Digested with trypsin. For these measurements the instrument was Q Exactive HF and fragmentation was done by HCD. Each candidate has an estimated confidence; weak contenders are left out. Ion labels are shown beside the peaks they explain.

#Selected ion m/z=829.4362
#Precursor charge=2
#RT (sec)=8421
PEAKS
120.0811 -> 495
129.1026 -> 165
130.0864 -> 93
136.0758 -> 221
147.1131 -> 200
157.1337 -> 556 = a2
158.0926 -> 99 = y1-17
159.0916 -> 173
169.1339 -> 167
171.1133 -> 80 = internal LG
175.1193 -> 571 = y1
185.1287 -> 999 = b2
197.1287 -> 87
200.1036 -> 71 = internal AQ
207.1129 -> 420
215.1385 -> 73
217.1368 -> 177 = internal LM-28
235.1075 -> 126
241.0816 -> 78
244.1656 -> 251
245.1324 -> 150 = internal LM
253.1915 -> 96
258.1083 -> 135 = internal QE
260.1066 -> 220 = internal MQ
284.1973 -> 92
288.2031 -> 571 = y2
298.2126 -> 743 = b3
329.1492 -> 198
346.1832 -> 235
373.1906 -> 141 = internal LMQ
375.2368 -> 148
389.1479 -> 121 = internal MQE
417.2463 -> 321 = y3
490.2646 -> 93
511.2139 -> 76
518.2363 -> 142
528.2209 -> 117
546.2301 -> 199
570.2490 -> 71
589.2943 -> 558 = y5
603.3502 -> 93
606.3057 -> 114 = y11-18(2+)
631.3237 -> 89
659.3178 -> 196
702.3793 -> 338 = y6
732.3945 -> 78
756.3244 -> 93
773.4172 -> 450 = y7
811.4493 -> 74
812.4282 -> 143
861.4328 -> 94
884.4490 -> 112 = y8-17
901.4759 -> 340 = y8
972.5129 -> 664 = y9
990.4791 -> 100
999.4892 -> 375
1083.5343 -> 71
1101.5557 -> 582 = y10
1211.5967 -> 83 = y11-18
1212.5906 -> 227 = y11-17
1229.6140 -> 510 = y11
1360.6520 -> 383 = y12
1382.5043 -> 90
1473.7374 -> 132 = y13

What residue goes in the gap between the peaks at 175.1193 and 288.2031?
Here the gap is 113.0838, a match for leucine or isoleucine (L/I) with its residue mass of 113.0841.

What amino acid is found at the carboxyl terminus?
R, that is, arginine.

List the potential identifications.
AILMQEAQALGDEIR
Conf.: almost certain, 99%

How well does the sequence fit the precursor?
The mass error is +4.4 ppm, as the calculated m/z is 829.4325.

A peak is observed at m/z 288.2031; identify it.
The peak at m/z 288.2031 is y2: the last 2 residues (IR), charge 1+.

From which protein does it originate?
Isoform a of Histidine--tRNA ligase (hars-1, P34183-2, Caenorhabditis elegans), residues 11 to 25.